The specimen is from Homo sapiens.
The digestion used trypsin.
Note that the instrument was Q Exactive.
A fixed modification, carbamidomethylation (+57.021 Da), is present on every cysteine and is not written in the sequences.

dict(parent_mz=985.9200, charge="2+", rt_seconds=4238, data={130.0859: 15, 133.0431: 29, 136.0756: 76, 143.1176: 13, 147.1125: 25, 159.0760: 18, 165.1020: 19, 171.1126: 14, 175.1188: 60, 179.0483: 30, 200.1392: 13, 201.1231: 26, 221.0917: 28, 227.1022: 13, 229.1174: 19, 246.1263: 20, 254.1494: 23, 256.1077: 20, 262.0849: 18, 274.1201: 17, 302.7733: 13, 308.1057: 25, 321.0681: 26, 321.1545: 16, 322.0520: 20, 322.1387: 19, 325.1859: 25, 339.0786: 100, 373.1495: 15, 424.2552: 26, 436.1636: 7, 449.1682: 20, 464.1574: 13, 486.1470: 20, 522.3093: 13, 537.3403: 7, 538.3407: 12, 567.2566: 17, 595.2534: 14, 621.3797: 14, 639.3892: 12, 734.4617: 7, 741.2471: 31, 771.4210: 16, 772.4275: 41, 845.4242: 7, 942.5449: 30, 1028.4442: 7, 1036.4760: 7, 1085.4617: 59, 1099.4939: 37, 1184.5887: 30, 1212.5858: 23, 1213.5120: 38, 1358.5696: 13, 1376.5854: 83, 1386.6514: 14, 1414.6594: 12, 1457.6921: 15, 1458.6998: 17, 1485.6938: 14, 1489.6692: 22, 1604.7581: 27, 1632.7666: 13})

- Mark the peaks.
  179.0483 y1 +C | 339.0786 y2 +C | 486.1470 y3 +F | 1028.4442 y7 | 1085.4617 y8 +G | 1213.5120 y9 +Q | 1376.5854 y10 +Y | 1489.6692 y11 +I | 221.0917 b2 +YG | 322.1387 b3 +T | 595.2534 b5 +CI | 1099.4939 b9 | 1212.5858 b10 +L | 1414.6594 b11 +W[Oxidation] | 1485.6938 b12 +A | 1632.7666 b13 +F | 321.0681 y2-H2O | 464.1574 b4-H2O | 567.2566 a5 | 1184.5887 a10 | 1386.6514 a11 | 1457.6921 a12 | 1604.7581 a13 | 159.0760 internal-GT | 246.1263 internal-CI-CO | 262.0849 internal-TC | 274.1201 internal-CI | 308.1057 internal-FC | 133.0431 Imm-C(cam) | 136.0756 Imm-Y | 1458.6998 a12 isotope

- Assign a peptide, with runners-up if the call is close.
  YGTCIYQGRLW[Oxidation]AFCC (0.90)

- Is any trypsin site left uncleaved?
  1; cleavage was missed after R9.